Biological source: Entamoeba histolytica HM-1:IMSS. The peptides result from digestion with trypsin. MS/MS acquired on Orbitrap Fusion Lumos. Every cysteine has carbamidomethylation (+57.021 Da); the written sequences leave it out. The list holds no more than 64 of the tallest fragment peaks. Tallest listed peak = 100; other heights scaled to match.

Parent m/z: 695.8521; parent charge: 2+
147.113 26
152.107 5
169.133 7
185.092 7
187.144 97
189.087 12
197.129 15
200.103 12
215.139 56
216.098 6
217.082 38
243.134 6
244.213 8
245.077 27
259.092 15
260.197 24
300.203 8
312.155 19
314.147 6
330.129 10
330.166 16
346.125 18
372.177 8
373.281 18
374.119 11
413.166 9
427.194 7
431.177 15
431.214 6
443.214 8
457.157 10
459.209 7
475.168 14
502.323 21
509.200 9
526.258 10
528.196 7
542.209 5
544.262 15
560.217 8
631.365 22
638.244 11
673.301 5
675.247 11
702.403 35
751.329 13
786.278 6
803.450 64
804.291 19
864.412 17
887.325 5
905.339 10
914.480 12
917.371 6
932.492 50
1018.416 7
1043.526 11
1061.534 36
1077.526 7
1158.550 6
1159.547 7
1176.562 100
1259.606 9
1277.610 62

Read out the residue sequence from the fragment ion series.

A precursor at m/z 695.8521 with charge 2+ means a neutral mass of 1389.690 Da.

y ions: C-terminus first, starting mass water plus a proton (19.018):
y1 147.113: +128.095 = K
y2 260.197: +113.084 = L/I
y3 373.281: +113.084 = L/I
y4 502.323: +129.042 = E
y5 631.365: +129.042 = E
y6 702.403: +71.038 = A
y7 803.450: +101.047 = T
y8 932.492: +129.042 = E
y9 1061.534: +129.042 = E
y10 1176.562: +115.028 = D
y11 1277.610: +101.048 = T
Last y ion to whole peptide (MH+): 113.09 = L/I

Take a proton (1.007) as the start and read the b series from the N-terminus:
b2 215.139: +214.132 = possibly L/I + T (order not shown)
b3 330.166: +115.027 = D
b4 459.209: +129.043 = E
b(n) 1018.416: +559.207 = residues not identified by this step
The gap from the last b ion to the whole peptide (MH+, less water) is 354.27, which corresponds to residues not identified by this step

The sequence assigned to this spectrum is ITDEETAEEIIK, and its computed mass is 1389.688 Da. Telling L from I takes more than these masses.

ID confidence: confident, 99%
Annotation: 147.113 is y1, 187.144 is a2, 189.087 is int(TD-CO), 197.129 is b2-H2O, 215.139 is b2, 217.082 is int(TD), 243.134 is int(EI), 245.077 is int(DE), 259.092 is int(EE), 260.197 is y2, 312.155 is b3-H2O, 330.129 is int(AEE), 330.166 is b3, 346.125 is int(TDE), 372.177 is int(EEI), 373.281 is y3, 374.119 is int(DEE), 431.177 is int(EETA), 431.214 is a4, 443.214 is int(AEEI), 459.209 is b4, 475.168 is int(TDEE), 502.323 is y4, 631.365 is y5, 702.403 is y6, 803.450 is y7, 914.480 is y8-H2O, 932.492 is y8, 1018.416 is b9, 1043.526 is y9-H2O, 1061.534 is y9, 1158.550 is y10-H2O, 1159.547 is y10-H2O isotope, 1176.562 is y10, 1259.606 is y11-H2O, 1277.610 is y11